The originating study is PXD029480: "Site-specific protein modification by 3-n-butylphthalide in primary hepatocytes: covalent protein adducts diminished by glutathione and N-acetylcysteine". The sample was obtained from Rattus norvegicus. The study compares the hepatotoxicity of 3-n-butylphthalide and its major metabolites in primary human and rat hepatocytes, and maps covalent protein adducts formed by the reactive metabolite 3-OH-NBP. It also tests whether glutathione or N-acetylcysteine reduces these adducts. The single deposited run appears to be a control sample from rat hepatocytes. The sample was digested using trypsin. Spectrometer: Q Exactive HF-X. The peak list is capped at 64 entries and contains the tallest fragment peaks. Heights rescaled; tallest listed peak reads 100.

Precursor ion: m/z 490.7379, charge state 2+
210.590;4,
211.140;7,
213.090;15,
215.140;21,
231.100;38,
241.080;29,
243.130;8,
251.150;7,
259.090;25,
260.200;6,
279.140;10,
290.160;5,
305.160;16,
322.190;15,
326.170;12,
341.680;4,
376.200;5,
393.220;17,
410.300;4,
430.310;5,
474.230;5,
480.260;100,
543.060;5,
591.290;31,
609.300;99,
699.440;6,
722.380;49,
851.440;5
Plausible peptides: {"EEIESAFR": "very strong"}
Modified residues: none | Chemical formula: C42H65N11O16 | Monoisotopic mass: 979.4611 Da | Mass error: +0.2 ppm | Matched intensity: 77% | Precursor neutral mass: 979.461 Da
Fragment annotation: 231.10 a(2) | 241.08 b(2)-H2O | 259.09 b(2) | 305.16 y(2)-NH3 | 322.19 y(2) | 376.20 y(3)-NH3 | 393.22 y(3) | 480.26 y(4) | 591.29 y(5)-H2O | 609.30 y(5) | 722.38 y(6) | 851.44 y(7)